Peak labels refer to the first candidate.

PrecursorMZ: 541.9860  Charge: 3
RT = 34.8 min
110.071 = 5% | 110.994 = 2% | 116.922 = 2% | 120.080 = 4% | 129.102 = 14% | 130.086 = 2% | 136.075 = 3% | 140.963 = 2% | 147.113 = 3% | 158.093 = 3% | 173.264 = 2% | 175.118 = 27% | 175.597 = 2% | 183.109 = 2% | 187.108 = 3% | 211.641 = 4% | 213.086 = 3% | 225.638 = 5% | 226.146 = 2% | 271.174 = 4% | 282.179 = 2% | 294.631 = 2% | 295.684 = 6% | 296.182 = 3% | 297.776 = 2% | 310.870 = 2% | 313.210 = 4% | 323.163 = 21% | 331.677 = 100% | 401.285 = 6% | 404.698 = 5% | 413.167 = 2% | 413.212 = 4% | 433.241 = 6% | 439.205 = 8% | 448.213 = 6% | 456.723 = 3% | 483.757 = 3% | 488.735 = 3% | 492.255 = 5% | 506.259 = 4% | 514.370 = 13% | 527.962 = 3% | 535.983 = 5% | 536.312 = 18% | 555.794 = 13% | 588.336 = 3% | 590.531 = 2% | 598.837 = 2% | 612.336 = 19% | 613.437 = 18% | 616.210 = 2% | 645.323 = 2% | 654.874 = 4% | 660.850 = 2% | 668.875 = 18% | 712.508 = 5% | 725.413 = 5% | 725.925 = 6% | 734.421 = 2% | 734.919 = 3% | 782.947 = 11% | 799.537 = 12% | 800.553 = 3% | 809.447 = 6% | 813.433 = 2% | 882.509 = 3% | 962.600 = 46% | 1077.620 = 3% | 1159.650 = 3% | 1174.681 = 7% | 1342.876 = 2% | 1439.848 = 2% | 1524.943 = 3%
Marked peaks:
y1: 175.118
y3: 401.285
y4: 514.370
y5: 613.437
y6: 712.508
y7: 799.537
y8: 962.600
y9: 1077.620
y10: 1174.681
y12²⁺: 734.421
b2: 313.210
b3²⁺: 225.638
b5²⁺: 331.677
b6²⁺: 413.212
b7²⁺: 456.723
b8²⁺: 506.259
b9²⁺: 555.794
b10²⁺: 612.336
b11²⁺: 668.875
b12²⁺: 725.413
y1-NH3: 158.093
y2-NH3: 271.174
b2-NH3: 296.182
b3-NH3: 433.241
b5-NH3: 645.323
b5-NH3²⁺: 323.163
b6-NH3²⁺: 404.698
b7-NH3²⁺: 448.213
precursor-H2O³⁺: 535.983
precursor-NH3³⁺: 536.312
internal SV: 187.108
internal PD: 213.086
H immonium: 110.071
Y immonium: 136.075
y12²⁺+i: 734.919
Shortlist:
1. RRHPDYSVVLLLR (prob. 0.99)
Modifications: none
Chemical formula: C73H122N24O18
Monoisotopic mass: 1622.9369 Da
Mass error: -0.4 ppm
Cleavages seen: 12 of 12
Protein: Albumin (ALB, P02768)
Location: 360-372
Protein's organism: Homo sapiens
Measured neutral mass: 1622.936 Da

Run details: Sample source (organism): Homo sapiens. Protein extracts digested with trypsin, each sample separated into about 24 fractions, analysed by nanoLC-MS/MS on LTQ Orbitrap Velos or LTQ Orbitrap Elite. Precursors were fragmented using HCD.